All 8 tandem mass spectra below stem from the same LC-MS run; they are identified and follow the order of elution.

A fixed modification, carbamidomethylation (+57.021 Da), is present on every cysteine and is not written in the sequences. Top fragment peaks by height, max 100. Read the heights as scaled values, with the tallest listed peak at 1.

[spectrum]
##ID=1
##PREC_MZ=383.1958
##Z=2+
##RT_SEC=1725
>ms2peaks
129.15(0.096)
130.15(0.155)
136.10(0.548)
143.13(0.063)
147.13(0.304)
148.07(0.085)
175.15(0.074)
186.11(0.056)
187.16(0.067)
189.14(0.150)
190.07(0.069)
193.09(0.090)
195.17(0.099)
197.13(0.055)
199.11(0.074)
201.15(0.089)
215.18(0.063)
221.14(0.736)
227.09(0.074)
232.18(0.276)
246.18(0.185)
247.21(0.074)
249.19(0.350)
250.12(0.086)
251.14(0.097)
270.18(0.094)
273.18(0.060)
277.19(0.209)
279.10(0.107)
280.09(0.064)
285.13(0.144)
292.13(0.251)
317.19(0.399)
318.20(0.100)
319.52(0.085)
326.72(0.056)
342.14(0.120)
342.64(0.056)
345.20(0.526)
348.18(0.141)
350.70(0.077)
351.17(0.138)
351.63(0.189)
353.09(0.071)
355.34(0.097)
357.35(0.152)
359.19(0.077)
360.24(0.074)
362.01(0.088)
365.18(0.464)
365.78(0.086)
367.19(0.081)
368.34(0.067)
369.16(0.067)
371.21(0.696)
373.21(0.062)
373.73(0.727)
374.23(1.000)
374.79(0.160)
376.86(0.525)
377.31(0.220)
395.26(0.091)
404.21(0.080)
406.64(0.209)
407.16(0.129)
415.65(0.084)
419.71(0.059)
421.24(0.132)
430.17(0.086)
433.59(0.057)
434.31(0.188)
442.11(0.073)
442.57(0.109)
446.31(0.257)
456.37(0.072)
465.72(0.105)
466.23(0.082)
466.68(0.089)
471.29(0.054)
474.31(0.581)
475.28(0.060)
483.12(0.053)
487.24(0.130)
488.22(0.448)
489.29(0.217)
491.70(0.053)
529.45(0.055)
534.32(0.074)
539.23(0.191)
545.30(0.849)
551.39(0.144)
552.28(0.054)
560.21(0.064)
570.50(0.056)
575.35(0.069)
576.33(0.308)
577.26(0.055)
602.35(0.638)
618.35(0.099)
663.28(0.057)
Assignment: YGAELGR
Match confidence: 0.90
Could also be: YGADALR - 0.10
Different peptides fit this precursor.
Chemical formula: C33H52N10O11; Matched intensity: 31%
Fragment matches, taking the likeliest candidate: {"175.15": "y1", "193.09": "a2", "215.18": "y2-NH3", "221.14": "b2", "232.18": "y2", "292.13": "b3", "345.20": "y3", "374.23": "prec-H2O^2", "421.24": "b4", "456.37": "y4-H2O", "474.31": "y4", "475.28": "y4 isotope", "534.32": "b5", "545.30": "y5", "602.35": "y6"}

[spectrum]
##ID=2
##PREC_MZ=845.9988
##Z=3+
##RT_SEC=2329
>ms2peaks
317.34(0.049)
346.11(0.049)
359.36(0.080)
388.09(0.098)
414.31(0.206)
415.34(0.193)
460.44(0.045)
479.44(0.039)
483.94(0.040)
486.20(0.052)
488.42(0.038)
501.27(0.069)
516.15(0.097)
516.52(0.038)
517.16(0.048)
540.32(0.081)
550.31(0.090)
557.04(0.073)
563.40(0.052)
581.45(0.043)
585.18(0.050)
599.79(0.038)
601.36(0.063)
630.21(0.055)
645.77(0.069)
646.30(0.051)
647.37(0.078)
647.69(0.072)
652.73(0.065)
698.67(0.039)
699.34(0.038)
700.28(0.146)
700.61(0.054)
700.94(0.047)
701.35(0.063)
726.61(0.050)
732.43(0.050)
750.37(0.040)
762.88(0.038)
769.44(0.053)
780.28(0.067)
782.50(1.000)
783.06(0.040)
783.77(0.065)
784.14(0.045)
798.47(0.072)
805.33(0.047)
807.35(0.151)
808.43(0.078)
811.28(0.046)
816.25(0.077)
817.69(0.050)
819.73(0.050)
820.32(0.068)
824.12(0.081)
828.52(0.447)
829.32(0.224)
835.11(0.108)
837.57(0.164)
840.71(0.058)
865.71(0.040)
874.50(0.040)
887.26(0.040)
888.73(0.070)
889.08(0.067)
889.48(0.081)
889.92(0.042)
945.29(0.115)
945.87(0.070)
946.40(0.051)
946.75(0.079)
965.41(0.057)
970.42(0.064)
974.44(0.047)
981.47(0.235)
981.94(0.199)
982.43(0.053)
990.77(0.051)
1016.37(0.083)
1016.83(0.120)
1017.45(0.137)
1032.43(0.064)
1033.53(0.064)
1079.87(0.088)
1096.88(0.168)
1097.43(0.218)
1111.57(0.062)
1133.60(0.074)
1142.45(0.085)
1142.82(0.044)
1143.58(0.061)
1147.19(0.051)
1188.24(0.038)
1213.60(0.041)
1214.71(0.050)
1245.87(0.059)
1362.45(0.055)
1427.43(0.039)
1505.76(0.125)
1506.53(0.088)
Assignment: GSSLCAANHANCFDSHCCQSPR
Match confidence: 0.90
Chemical formula: C98H150N36O36S4; Matched intensity: 9%
Fragment matches: {"516.15": "y8^2", "807.35": "y6", "808.43": "y6 isotope", "945.29": "y15^2 or b17^2", "1016.37": "y17^2 or b18-H2O^2", "1096.88": "y18^2", "1505.76": "b14"}

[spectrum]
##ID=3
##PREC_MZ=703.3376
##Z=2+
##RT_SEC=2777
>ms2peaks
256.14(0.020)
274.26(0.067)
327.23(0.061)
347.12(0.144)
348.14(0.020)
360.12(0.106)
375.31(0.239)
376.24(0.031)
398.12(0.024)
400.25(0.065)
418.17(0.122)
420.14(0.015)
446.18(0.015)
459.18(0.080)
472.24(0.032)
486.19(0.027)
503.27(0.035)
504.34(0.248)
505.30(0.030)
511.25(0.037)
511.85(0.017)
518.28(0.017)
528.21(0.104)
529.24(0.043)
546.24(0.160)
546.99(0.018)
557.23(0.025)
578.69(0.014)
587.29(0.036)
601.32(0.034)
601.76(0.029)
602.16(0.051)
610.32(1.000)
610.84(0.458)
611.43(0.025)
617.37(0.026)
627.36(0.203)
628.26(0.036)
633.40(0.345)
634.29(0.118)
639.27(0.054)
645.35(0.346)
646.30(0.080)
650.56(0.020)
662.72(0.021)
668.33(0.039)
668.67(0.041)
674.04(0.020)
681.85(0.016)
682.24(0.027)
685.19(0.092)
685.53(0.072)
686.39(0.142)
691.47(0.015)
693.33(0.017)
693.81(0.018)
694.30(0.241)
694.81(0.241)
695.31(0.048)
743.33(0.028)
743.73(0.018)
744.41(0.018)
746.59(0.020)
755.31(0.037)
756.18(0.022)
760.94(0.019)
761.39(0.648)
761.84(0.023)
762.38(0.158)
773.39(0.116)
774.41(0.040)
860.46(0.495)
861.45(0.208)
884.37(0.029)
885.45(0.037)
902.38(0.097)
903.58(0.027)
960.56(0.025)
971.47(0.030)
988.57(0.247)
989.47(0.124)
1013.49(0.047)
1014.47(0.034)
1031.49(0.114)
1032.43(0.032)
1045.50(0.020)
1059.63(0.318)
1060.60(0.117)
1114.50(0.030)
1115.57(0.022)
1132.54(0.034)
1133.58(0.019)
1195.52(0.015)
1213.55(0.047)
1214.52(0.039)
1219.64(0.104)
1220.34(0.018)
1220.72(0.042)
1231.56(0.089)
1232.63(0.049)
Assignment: SVCAQVQEETVR
Match confidence: 0.99
Chemical formula: C56H96N18O22S; Matched intensity: 72%
Fragment matches: {"256.14": "y2-H2O", "274.26": "y2", "347.12": "b3", "375.31": "y3", "376.24": "y3 isotope", "400.25": "b4-H2O", "418.17": "b4", "504.34": "y4", "505.30": "y4 isotope", "528.21": "b5-H2O", "546.24": "b5", "610.32": "y10^2", "617.37": "a6", "627.36": "b6-H2O", "633.40": "y5", "634.29": "y5 isotope", "645.35": "b6", "646.30": "b6 isotope", "694.30": "prec-H2O^2", "743.33": "y6-H2O", "755.31": "b7-H2O", "756.18": "b7-H2O isotope", "761.39": "y6", "773.39": "b7", "774.41": "b7 isotope", "860.46": "y7", "861.45": "y7 isotope", "884.37": "b8-H2O", "885.45": "b8-NH3", "902.38": "b8", "971.47": "y8-NH3", "988.57": "y8", "989.47": "y8 isotope", "1013.49": "b9-H2O", "1031.49": "b9", "1032.43": "b9 isotope", "1059.63": "y9", "1060.60": "y9 isotope", "1114.50": "b10-H2O", "1132.54": "b10", "1133.58": "b10 isotope", "1213.55": "b11-H2O", "1219.64": "y10", "1231.56": "b11", "1232.63": "b11 isotope"}

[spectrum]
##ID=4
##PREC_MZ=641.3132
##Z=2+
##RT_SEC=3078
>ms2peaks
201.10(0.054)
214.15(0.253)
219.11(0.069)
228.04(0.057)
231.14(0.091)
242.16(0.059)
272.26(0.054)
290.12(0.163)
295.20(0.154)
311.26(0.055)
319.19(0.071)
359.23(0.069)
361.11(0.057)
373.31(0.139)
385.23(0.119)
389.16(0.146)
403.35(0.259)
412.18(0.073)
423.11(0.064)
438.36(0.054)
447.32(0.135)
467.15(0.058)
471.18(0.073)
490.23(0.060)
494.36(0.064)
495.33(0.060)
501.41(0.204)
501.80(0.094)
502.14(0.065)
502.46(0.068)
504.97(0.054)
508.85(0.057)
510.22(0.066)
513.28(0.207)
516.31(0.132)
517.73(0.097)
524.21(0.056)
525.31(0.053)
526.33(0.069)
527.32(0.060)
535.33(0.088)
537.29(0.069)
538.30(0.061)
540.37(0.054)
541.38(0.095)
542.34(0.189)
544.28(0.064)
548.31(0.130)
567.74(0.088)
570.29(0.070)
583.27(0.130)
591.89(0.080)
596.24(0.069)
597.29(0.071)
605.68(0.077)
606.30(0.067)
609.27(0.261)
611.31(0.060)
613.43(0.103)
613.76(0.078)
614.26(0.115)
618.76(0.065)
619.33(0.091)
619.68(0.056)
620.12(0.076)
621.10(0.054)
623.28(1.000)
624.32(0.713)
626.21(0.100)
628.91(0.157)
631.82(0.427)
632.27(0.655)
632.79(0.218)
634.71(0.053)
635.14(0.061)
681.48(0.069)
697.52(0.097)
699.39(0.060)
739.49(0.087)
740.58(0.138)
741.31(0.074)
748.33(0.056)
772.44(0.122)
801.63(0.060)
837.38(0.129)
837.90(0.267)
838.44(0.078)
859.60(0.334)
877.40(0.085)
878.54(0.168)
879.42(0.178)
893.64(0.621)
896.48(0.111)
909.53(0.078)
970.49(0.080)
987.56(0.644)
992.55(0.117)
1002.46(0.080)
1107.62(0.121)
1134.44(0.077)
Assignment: FM[+15.9949]QSQQLLDR
Match confidence: 0.99
Chemical formula: C54H88N16O18S; Matched intensity: 26%
Fragment matches: {"272.26": "y2-H2O", "290.12": "y2", "295.20": "b2", "385.23": "y3-H2O", "403.35": "y3", "423.11": "b3", "510.22": "b4", "516.31": "y4", "567.74": "y9^2", "632.27": "prec-H2O^2", "748.33": "b6-H2O", "772.44": "y6", "859.60": "y7", "879.42": "b7", "970.49": "y8-NH3", "987.56": "y8", "992.55": "b8", "1107.62": "b9", "1134.44": "y9"}

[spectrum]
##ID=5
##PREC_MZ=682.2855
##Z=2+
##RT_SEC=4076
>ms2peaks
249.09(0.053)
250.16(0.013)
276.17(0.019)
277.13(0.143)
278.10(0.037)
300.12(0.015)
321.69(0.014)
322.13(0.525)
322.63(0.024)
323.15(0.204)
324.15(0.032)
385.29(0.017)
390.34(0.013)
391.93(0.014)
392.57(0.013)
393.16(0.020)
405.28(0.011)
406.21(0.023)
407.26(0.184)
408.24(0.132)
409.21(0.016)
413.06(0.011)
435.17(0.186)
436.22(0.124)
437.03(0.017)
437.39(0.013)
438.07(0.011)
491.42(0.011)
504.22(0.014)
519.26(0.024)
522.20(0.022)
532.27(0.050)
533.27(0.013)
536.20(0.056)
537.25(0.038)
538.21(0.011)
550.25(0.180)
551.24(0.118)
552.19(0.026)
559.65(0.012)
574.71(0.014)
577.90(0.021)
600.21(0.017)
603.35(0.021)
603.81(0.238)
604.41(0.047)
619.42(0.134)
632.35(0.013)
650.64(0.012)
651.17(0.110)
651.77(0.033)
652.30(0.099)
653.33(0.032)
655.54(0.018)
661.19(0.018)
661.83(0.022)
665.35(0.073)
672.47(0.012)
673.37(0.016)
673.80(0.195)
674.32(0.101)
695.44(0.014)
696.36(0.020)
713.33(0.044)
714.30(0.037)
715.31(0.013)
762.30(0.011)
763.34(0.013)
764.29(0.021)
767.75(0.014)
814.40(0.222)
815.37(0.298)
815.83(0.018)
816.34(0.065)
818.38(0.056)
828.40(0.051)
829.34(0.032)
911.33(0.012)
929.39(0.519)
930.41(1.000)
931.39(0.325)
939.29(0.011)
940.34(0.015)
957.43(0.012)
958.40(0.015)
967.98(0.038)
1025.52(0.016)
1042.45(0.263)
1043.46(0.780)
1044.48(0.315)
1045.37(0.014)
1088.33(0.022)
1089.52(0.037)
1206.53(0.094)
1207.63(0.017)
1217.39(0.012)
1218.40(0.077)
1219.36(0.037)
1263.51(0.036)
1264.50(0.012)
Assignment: TGYIDYDEMEK
Match confidence: 0.99
Chemical formula: C59H86N12O23S; Matched intensity: 30%
Fragment matches: {"322.13": "b3", "407.26": "y3 or a4", "435.17": "b4", "519.26": "y4-NH3", "532.27": "b5-H2O", "533.27": "b5-H2O isotope", "536.20": "y4", "550.25": "b5", "603.35": "y9^2", "651.17": "y5", "713.33": "b6", "814.40": "y6", "828.40": "b7", "829.34": "b7 isotope", "929.39": "y7", "1042.45": "y8", "1088.33": "b9"}

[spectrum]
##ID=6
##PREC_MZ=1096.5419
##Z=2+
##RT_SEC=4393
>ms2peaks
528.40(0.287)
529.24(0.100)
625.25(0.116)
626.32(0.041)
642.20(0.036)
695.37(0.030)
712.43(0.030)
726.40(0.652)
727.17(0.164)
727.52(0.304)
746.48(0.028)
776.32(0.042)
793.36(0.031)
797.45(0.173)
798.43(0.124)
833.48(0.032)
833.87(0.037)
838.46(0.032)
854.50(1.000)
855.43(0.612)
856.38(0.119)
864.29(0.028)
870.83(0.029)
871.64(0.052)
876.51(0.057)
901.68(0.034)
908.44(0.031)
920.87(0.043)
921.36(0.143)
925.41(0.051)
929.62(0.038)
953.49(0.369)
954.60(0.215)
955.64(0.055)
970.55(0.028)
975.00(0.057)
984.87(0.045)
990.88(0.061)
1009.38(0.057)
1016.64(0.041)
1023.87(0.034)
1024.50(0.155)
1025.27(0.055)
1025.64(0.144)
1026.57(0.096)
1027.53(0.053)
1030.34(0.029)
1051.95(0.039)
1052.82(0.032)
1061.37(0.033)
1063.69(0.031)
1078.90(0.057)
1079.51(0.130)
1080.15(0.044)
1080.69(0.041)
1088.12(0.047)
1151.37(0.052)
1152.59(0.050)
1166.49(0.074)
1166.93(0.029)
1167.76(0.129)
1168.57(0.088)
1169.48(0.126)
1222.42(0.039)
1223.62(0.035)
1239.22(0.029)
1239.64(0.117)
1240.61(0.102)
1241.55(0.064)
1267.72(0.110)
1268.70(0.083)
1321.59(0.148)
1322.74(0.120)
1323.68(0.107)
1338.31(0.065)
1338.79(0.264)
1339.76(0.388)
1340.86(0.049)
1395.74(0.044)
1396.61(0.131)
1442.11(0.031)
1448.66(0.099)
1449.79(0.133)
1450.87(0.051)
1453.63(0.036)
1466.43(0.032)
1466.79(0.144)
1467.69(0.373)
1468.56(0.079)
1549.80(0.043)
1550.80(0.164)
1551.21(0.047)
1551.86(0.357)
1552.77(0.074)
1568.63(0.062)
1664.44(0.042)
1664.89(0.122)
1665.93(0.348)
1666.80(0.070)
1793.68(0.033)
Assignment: AAAWQNPDATAAAVGAPTPQQR
Match confidence: 0.99
Chemical formula: C94H146N30O31; Matched intensity: 44%
Fragment matches: {"528.40": "y4 or b5", "625.25": "b6-NH3", "626.32": "b6-NH3 isotope", "726.40": "y6", "797.45": "y7", "854.50": "y8 or b8", "908.44": "b9-NH3", "925.41": "b9", "953.49": "y9", "954.60": "y9 isotope", "1009.38": "b10-NH3", "1024.50": "y10", "1079.51": "b11-H2O", "1239.64": "b13", "1240.61": "b13 isotope", "1267.72": "y13", "1268.70": "y13 isotope", "1321.59": "b14-NH3", "1322.74": "b14-NH3 isotope", "1338.79": "y14 or b14", "1395.74": "b15", "1448.66": "b16-H2O", "1449.79": "b16-NH3", "1450.87": "b16-NH3 isotope", "1466.79": "b16", "1550.80": "y16", "1664.89": "y17 or b18"}

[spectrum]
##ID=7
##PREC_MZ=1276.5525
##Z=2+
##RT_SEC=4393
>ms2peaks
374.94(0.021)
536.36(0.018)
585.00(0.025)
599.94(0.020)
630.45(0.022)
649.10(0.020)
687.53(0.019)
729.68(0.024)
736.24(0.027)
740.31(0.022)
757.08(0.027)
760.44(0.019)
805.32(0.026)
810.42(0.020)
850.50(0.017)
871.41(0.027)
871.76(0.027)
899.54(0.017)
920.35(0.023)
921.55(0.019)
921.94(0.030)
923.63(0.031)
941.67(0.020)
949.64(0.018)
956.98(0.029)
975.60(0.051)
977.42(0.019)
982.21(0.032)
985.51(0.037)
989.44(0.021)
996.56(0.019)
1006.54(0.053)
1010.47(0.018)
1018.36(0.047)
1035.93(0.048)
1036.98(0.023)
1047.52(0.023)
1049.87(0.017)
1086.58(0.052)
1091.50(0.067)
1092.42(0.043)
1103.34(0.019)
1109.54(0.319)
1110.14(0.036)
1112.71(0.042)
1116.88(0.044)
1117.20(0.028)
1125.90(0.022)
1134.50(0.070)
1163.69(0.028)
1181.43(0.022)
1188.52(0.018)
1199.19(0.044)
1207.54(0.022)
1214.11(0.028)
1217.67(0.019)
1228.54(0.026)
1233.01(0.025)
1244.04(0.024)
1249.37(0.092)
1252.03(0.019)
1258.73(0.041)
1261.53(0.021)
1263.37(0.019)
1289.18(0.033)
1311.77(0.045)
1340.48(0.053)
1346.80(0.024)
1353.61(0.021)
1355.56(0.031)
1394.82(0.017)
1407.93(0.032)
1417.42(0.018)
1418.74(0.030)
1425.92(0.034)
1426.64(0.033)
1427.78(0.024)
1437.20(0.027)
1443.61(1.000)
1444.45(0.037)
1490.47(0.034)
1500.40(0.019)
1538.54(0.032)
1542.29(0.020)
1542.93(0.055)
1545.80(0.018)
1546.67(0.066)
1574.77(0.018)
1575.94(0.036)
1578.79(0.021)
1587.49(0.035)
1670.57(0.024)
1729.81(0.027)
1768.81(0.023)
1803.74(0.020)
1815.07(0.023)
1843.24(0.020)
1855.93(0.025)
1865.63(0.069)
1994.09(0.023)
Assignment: VGEICQYCVPPDQPGNACTMAGK
Match confidence: 0.90
Chemical formula: C105H166N30O36S4; Matched intensity: 43%
Fragment matches: {"989.44": "y10-NH3", "1006.54": "y10", "1091.50": "b9-H2O", "1109.54": "b9", "1134.50": "y11", "1249.37": "y12", "1418.74": "b12", "1426.64": "y14-NH3", "1427.78": "y14-NH3 isotope", "1443.61": "y14", "1444.45": "y14 isotope", "1546.67": "b13"}

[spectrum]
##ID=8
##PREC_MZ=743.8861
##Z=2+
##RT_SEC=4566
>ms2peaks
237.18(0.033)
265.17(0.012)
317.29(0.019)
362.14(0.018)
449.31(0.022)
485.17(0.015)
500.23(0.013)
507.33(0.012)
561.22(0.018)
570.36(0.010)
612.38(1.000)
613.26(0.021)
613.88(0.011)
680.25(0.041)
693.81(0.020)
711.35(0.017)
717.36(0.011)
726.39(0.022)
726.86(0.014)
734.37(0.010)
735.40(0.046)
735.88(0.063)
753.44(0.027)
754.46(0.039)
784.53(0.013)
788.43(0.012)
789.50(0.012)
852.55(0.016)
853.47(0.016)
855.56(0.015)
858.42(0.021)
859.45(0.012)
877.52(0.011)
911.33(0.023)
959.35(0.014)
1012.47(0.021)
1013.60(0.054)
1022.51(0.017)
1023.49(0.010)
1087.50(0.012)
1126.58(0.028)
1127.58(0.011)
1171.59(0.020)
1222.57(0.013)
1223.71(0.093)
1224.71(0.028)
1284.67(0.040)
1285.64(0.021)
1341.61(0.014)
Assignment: TYPLCVGHEILGK
Match confidence: 0.90
Chemical formula: C67H107N17O19S; Matched intensity: 4%
Fragment matches: {"237.18": "a2", "753.44": "y7", "1012.47": "y9"}

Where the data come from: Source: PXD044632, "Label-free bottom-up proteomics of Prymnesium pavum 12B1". Origin (species): Prymnesium parvum. Peptides were generated by digestion with trypsin. Run on Orbitrap Fusion, fragmented with CID. Fragment tolerance: 0.5 m/z.